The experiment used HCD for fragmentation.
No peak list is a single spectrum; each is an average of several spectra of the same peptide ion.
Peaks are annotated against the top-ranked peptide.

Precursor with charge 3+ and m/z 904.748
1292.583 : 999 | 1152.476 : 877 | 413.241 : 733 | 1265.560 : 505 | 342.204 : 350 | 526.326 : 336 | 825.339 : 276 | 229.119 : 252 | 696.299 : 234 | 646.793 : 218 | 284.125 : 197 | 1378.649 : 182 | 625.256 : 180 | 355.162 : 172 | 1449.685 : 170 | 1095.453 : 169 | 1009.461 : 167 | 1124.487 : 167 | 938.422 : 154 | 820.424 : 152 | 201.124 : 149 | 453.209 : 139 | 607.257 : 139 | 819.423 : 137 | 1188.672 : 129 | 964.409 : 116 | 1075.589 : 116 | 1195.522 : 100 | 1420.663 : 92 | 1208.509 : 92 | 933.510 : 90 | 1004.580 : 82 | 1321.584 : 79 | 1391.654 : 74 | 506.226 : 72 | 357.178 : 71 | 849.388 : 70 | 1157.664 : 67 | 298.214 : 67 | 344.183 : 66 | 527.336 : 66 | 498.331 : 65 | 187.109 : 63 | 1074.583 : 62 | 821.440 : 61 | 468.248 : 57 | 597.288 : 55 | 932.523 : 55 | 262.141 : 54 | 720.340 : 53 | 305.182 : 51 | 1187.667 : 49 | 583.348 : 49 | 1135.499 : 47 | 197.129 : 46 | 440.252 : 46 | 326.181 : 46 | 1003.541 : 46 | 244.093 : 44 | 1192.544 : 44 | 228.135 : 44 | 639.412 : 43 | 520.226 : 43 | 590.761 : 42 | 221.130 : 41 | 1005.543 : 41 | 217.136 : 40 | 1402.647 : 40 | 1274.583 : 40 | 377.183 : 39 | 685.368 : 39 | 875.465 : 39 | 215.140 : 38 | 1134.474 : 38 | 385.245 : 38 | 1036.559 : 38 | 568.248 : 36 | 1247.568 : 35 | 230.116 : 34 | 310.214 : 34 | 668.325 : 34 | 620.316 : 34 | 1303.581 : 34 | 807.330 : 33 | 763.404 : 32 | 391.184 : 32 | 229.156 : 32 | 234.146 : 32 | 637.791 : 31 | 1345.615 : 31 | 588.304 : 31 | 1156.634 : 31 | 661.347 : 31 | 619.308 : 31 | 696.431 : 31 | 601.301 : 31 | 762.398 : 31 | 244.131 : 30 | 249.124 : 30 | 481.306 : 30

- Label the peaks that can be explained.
  m/z 1292.583: y12
m/z 825.339: y7
m/z 696.299: y6
m/z 646.793: y12^2
m/z 284.125: internal-PAD
m/z 625.256: y5
m/z 355.162: internal-PADA
m/z 1009.461: y9
m/z 1124.487: y10
m/z 938.422: y8
m/z 453.209: y3
m/z 1195.522: y11
m/z 1420.663: b11
m/z 1208.509: b9
m/z 1321.584: b10
m/z 1391.654: y13
m/z 187.109: b2
m/z 468.248: internal-PADAL
m/z 597.288: internal-PADALE
m/z 244.093: internal-AGD
m/z 228.135: internal-IGG
m/z 1402.647: b11-H2O
m/z 1274.583: y12-H2O
m/z 310.214: internal-LVP
m/z 1303.581: b10-H2O
m/z 807.330: y7-H2O
m/z 637.791: y12-H2O^2

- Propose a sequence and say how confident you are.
  SVLC(gsh)IGGSWLVPADALEAGDYDR [high, 99%]

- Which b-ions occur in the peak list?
  b2, b9, b10 and b11.